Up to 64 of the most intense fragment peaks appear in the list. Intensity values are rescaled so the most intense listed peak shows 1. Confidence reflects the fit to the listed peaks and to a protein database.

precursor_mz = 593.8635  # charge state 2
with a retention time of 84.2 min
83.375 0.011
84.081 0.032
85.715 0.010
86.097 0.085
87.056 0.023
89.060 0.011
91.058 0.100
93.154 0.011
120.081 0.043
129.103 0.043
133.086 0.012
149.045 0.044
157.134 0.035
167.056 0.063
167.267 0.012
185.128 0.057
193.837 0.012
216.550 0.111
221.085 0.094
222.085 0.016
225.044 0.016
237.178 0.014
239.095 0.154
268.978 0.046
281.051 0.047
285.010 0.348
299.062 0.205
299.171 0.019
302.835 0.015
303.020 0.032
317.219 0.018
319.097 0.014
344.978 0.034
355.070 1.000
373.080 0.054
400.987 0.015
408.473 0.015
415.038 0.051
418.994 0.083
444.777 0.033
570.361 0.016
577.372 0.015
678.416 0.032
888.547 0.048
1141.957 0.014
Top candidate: LANPITFLGLK
Match probability: 0.90
PTMs: none; Molecular formula: C57H95N13O14; Intensity explained: 15%; Taxon: Mus musculus; Residues the ladder does not order: L1-A2, P4-I5, F7-L8, G9-K11
Fragment annotation: 84.08 -> imm K-NH3; 86.10 -> imm L/I; 87.06 -> imm N; 120.08 -> imm F; 129.10 -> y1-H2O; 157.13 -> a2; 185.13 -> b2; 299.17 -> b3; 317.22 -> y3; 444.78 -> y8^2; 577.37 -> y5; 678.42 -> y6; 888.55 -> y8

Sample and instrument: The analysed material came from Mus musculus. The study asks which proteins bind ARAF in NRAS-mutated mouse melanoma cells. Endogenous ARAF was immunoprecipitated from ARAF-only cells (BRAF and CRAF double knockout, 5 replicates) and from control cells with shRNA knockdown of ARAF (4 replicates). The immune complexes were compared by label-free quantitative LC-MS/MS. The sample: strain: NRAS-mutated mouse melanoma cells; material: cultured melanoma cells; medium: HAM F-12 with 10% fetal bovine serum; extract: anti-ARAF immunoprecipitation, on-bead tryptic digest. The protein sample was treated with trypsin for digestion. Spectra were acquired by HCD fragmentation; the instrument was Q Exactive HF-X.